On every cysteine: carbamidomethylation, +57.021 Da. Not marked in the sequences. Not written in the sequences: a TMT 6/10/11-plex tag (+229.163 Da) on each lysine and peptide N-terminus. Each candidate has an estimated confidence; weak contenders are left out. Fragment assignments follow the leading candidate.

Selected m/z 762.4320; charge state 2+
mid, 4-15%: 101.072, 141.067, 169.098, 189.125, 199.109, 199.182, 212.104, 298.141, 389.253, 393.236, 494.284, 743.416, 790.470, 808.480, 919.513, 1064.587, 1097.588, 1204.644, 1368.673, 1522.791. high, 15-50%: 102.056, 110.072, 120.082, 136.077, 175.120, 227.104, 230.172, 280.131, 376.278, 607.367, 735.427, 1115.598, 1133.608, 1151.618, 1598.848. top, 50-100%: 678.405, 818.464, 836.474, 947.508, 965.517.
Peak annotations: y(2) +LG = 189.13 | b(1) +Y = 393.24 | b(2) +T = 494.28 | b(3) +L = 607.37 | b(4) +A = 678.41 | b(5) +G = 735.43 | b(6) +T = 836.47 | b(7) +E = 965.52 | b(8) +V = 1064.59 | b(9) +S = 1151.62 | b(6)-H2O = 818.46 | b(7)-H2O = 947.51 | b(9)-H2O = 1133.61 | b(10)-H2O = 1204.64 | a(6) = 808.48 | E immonium = 102.06 | Y immonium = 136.08 | cleaved tag = 230.17
Likeliest peptide: YTLAGTEVSALLG
Est. probability: 99%
Mods: only the fixed ones; Monoisotopic mass: 1522.8446 Da; Mass error: +3.2 ppm; Cleavages seen: 10 of 12; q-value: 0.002; Species: Cupriavidus necator

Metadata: The biological source of the sample is Cupriavidus necator H16. Sample details: strain: H16; material: cells. Protein cleavage by trypsin. Recorded on Q Exactive. Charge deconvolution was applied to those fragments whose charge was readable.